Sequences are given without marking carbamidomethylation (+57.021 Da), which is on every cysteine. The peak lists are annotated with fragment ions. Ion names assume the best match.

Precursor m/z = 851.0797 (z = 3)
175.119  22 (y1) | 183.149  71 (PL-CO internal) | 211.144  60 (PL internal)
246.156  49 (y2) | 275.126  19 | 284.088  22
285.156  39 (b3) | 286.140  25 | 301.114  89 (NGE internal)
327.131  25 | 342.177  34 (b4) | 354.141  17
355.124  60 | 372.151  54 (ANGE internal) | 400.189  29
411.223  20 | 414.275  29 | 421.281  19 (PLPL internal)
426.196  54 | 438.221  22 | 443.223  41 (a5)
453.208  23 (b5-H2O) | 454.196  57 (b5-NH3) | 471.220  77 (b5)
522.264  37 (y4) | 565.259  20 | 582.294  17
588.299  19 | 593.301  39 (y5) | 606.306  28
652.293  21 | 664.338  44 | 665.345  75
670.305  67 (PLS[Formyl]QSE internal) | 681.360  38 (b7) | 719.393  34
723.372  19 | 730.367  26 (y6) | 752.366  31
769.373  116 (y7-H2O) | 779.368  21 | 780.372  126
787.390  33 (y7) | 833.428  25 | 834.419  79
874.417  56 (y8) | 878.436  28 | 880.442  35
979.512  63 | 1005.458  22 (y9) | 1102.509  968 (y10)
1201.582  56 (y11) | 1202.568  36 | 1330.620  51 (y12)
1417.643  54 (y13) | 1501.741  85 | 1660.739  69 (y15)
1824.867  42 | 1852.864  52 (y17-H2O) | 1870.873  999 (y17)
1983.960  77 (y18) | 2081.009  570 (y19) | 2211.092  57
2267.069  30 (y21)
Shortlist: {"VANGEPLPLS[Formyl]QSEVPMSGHAFEAR": "leaning", "VANGEPLPLSQS[Formyl]EVPMSGHAFEAR": "doubtful"}

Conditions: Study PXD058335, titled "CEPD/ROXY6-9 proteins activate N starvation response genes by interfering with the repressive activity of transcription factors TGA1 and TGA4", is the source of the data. The sample analysed here came from Arabidopsis thaliana. The sample: strain: Col-0; material: root; treatment: biotin 150 µM, 1 h; extract: streptavidin pull-down of biotinylated proteins. The protein sample was treated with trypsin for digestion. The peptides were measured on Q Exactive HF. Processing: isotope clusters collapsed and converted to charge 1; other peaks left as measured.